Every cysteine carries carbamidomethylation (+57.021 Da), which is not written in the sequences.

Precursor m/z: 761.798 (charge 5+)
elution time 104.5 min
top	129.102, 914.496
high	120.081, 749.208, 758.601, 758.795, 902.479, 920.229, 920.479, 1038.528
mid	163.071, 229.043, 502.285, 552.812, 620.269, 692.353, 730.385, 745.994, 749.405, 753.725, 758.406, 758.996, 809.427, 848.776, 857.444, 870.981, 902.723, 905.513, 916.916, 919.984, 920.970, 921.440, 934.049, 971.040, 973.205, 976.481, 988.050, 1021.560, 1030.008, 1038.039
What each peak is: {"120.081": "b3-H2O++", "620.269": "y6+", "692.353": "b20+++", "753.725": "b22+++", "758.406": "precursor-NH3^5", "758.601": "precursor-NH3^5 13C", "809.427": "y16++", "848.776": "b25+++", "857.444": "y17-NH3++", "921.440": "y9+", "1038.039": "b20++"}
Proposed peptide: KAGADEERAETARLTSFIGAIAIGDLVKSTLGPKGM[Oxidation]D
Match probability: 60%
Not ruled out: other 40%
Observed mass: 3803.954 Da

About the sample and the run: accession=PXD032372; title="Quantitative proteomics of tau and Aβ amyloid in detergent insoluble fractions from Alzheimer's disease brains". Biological source: Homo sapiens. Proteins were digested with Lys-N. Spectra from Orbitrap Eclipse, fragmentation method HCD.